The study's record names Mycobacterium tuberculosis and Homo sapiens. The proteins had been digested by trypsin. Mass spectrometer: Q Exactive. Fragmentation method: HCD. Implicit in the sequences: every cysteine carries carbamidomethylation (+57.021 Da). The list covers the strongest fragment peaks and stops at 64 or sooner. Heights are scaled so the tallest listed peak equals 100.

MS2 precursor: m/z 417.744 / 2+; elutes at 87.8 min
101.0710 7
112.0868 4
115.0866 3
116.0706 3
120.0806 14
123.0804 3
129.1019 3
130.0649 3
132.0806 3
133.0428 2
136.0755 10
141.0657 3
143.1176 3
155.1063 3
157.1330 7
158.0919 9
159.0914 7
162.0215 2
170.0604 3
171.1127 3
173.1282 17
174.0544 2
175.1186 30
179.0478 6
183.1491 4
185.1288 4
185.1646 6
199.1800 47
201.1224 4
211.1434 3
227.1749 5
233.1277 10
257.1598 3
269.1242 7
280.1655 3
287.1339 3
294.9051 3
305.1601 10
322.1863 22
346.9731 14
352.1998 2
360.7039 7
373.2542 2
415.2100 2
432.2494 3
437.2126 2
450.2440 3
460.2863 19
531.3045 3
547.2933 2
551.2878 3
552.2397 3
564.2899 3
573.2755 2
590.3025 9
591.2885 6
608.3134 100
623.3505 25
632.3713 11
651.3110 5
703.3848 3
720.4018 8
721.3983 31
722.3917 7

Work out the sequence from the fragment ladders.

Charge 2+ and m/z 417.744 put the neutral mass of the precursor at 833.473 Da.

y ions, from the C-terminus, starting at water plus a proton (19.018):
y1 175.1186: +156.1008 = R
y2 322.1863: +147.0677 = F
y3 450.2440: +128.0577 = Q
y4 551.2878: +101.0438 = T
y5 608.3134: +57.0256 = G
y6 721.3983: +113.0849 = L/I
MH+ exceeds the last y ion by 113.08, corresponding to L/I

The match is IIGTQFR (calculated mass 833.476 Da). Telling L from I takes more than these masses.

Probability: 0.99
Marked peaks: 101.0710 (imm Q) | 112.0868 (imm R-17) | 120.0806 (imm F) | 143.1176 (internal-IG-28) | 158.0919 (y(1)-17) | 171.1127 (internal-IG) | 175.1186 (y(1)) | 199.1800 (a(2)) | 227.1749 (b(2)) | 269.1242 (internal-GTQ-18) | 287.1339 (internal-GTQ) | 305.1601 (y(2)-17) | 322.1863 (y(2)) | 352.1998 (y(6)-18(2+)) | 450.2440 (y(3)) | 551.2878 (y(4)) | 590.3025 (y(5)-18) | 591.2885 (y(5)-17) | 608.3134 (y(5)) | 703.3848 (y(6)-18) | 721.3983 (y(6))